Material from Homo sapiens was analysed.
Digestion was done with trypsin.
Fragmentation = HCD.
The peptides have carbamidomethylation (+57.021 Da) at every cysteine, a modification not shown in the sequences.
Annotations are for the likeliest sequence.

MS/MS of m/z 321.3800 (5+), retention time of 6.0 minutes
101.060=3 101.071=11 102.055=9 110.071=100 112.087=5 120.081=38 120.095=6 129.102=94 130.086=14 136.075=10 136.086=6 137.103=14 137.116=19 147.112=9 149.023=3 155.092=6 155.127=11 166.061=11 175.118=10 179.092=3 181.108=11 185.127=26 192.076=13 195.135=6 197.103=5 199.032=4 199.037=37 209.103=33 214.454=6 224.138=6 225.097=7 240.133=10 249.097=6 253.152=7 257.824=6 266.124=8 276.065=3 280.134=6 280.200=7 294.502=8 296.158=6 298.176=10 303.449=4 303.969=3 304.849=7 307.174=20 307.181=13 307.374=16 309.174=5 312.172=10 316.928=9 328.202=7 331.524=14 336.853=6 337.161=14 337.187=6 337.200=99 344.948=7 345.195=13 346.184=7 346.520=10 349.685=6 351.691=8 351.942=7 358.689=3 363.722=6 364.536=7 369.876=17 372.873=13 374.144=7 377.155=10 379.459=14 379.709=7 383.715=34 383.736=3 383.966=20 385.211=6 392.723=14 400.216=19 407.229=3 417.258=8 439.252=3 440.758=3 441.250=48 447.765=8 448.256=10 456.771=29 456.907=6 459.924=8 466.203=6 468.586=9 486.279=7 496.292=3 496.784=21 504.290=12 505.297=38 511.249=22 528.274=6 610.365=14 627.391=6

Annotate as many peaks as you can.
| m/z | ion |
|---|---|
| 147.112 | y1 |
| 417.258 | y4 |
| 627.391 | y6 |
| 456.771 | y8^2 |
| 304.849 | y8^3 |
| 505.297 | y9^2 |
| 337.200 | y9^3 |
| 307.174 | y13^5 |
| 209.103 | b2 |
| 337.161 | b3 |
| 466.203 | b4 |
| 129.102 | y1-H2O |
| 130.086 | y1-NH3 |
| 610.365 | y6-NH3 |
| 383.736 | y7-NH3^2 |
| 447.765 | y8-H2O^2 |
| 496.292 | y9-H2O^2 |
| 496.784 | y9-NH3^2 |
| 528.274 | b9-H2O^2 |
| 181.108 | a2 |
| 101.071 | immonium Q |
| 102.055 | immonium E |
| 110.071 | immonium H |
| 112.087 | immonium R-NH3 |
| 307.374 | y13^5+i |

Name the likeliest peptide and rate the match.
* AHQEKPERPLRGGK (very likely)